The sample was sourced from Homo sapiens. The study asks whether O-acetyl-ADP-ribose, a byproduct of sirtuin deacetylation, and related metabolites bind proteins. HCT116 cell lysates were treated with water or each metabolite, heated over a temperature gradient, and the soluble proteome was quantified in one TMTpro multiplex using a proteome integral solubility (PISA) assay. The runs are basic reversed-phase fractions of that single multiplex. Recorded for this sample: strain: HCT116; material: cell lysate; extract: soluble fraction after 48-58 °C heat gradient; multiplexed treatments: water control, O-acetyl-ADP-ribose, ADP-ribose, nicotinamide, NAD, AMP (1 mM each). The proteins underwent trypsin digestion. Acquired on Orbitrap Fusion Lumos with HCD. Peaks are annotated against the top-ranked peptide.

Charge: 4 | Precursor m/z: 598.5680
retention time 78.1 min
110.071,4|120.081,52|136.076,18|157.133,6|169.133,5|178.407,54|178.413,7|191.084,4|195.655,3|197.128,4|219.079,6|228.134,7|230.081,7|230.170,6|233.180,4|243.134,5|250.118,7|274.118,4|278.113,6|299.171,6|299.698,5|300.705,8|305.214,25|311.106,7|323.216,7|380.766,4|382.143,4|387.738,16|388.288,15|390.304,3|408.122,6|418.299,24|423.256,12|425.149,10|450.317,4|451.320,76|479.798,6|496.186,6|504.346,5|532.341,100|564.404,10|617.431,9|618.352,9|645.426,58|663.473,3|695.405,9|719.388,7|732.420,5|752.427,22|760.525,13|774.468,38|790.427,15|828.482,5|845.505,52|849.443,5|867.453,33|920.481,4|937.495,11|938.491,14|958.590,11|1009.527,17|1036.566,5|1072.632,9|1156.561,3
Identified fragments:
ion	m/z
y1	451.320
y2²⁺	299.698
y3	695.405
y4	752.427
y5	867.453
y6	938.491
y7	1009.527
y8	1156.561
b1	418.299
b2	532.341
b3	645.426
b4	774.468
b5	845.505
b6	958.590
b7	1072.632
y5-H2O	849.443
y6-H2O	920.481
b5-NH3	828.482
a1	390.304
a2	504.346
a3	617.431
int(M[Oxidation]A-CO)	191.084
int(M[Oxidation]A)	219.079
int(NL)	228.134
int(LE)	243.134
int(NY-CO)	250.118
int(NY)	278.113
int(AIN)	299.171
int(YM[Oxidation])	311.106
int(YM[Oxidation]A)	382.143
int(NYM[Oxidation])	425.149
int(NYM[Oxidation]A)	496.186
imm. F	120.081
imm. Y	136.076
tag ion	305.214
Match: [TMTpro]-LNLEAINYM[Oxidation]AADGD[Dehydrated]FK[TMTpro] (0.90)
Mods: a TMTpro tag on the N-terminus, oxidation on M9, dehydration on D14 and a TMTpro tag on K16 | Molecular formula: C95[13C]14H169N21[15N]4O32S | Intensity explained: 72% | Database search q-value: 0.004 | Observed mass: 2390.243 Da | Order not shown by the fragments: none